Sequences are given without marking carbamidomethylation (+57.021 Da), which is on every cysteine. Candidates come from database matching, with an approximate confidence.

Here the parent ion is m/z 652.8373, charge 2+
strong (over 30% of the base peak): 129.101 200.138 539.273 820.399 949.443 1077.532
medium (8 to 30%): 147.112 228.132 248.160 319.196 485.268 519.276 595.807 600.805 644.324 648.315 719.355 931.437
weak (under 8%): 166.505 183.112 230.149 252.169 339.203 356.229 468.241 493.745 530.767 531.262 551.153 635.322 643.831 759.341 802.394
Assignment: NLKETAEAEATK
ID confidence: near certain
Mods: none
Calculated monoisotopic mass: 1303.6620 Da
Precursor error: -1.5 ppm
Explained intensity: 92%
Bonds covered: 10 of 11
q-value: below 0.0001
Protein: DIOX_N domain-containing protein (lin-40, O61907)
Protein positions: 182-193
Species: Caenorhabditis elegans
Peak assignments: y1 147.112 | y2 248.160 | y3 319.196 | y5 519.276 | y6 648.315 | y7 719.355 | y8 820.399 | y9 949.443 | y10 1077.532 | y10^2+ 539.273 | y11^2+ 595.807 | b2 228.132 | b3 356.229 | b4 485.268 | b9^2+ 493.745 | y1-H2O 129.101 | y2-H2O 230.149 | y8-H2O 802.394 | y9-H2O 931.437 | y10-NH3^2+ 530.767 | b3-NH3 339.203 | b4-NH3 468.241 | a2 200.138 | parent-H2O^2+ 643.831 | parent-NH3^2+ 644.324

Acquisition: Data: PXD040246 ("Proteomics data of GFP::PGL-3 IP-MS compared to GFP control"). Sample: Caenorhabditis elegans. Conditions of this sample: material: embryos; treatment: heat stress (26 °C); extract: GFP-Trap immunoprecipitation. Proteolytic enzyme: trypsin. Tandem mass spectra were obtained on Orbitrap Exploris 480 by means of HCD fragmentation.